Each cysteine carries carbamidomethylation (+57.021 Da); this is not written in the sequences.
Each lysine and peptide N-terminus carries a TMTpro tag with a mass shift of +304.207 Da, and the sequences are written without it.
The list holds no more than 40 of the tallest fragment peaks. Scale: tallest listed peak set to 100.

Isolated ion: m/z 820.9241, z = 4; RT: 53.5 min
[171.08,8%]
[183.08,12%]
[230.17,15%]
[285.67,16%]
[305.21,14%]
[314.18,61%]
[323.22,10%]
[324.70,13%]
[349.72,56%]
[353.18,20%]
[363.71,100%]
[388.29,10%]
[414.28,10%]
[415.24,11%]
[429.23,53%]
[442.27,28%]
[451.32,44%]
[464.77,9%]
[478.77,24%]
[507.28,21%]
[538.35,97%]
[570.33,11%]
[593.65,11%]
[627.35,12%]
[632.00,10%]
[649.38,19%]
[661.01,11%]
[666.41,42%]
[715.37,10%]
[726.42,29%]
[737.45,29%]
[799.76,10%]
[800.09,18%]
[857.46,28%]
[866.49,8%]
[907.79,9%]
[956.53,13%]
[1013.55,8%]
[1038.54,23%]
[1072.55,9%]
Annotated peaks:
451.32 y1+ +K
538.35 y2+ +S
666.41 y3+ +Q
737.45 y4+ +A
866.49 y5+ +E
1038.54 y7+ +GD
442.27 b1+ +H
570.33 b2+ +Q
285.67 b2++
627.35 b3+ +G
314.18 b3++
726.42 b4+ +V
363.71 b4++
857.46 b5+ +M
429.23 b5++
956.53 b6+ +V
478.77 b6++
1013.55 b7+ +G
507.28 b7++
593.65 b11+++
632.00 b12+++ +D
661.01 b13+++ +S
1072.55 b14++ +Y
649.38 y3-NH3+
324.70 y3-H2O++
414.28 a1+
305.21 whole tag
ID: HQGVMVGM(ox)GQ(deam)KDSYVGDEAQSK
Reliability: more likely than not
Next best: HQGVMVGM(ox)GQKDSYVGDEAQSK selected as M+1 (less likely)
A deamidated peptide is hard to tell from a heavier isotope of the unmodified one.
Measured neutral mass: 3279.667 Da

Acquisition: The sample was sourced from Homo sapiens. The digest was prepared with trypsin. Mass spectrometer Orbitrap Exploris 480, fragmentation HCD.